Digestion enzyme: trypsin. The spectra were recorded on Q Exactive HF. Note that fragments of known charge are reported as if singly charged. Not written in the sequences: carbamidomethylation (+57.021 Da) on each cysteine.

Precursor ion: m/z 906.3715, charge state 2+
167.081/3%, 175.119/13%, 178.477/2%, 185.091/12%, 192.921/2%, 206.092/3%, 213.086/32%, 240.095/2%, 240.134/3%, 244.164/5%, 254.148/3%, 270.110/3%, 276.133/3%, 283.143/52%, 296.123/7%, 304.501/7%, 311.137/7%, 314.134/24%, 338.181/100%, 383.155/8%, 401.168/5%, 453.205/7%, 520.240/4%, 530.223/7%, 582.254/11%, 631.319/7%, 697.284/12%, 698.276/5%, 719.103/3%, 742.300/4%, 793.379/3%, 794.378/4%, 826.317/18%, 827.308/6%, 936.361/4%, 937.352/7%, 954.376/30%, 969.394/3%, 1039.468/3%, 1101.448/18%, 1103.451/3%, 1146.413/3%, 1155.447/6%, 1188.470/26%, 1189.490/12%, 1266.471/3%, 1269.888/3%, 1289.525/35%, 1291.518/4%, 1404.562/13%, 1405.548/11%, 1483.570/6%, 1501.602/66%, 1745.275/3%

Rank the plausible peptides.
FYPDTSFQEDEDYR
Confidence: almost certain

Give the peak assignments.
175.119 y1 | 185.091 int(PD-CO) | 213.086 int(PD) | 276.133 int(FQ) | 283.143 a2 | 296.123 int(PDT-H2O) | 311.137 b2 | 314.134 int(PDT) | 338.181 y2 | 401.168 int(PDTS) | 453.205 y3 | 582.254 y4 | 697.284 y5 | 742.300 y12-H2O++ | 826.317 y6 | 936.361 y7-H2O | 937.352 y7-NH3 | 954.376 y7 | 969.394 b8-NH3 | 1101.448 y8 | 1188.470 y9 | 1289.525 y10 | 1404.562 y11 | 1483.570 y12-H2O | 1501.602 y12

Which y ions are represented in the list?
y1, y2, y3, y4, y5, y6, y7, y8, y9, y10, y11 and y12.

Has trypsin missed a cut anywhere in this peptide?
Zero missed sites.

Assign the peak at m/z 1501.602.
Identity of m/z 1501.602: y12 - the last 12 residues (PDTSFQEDEDYR), charge 1+.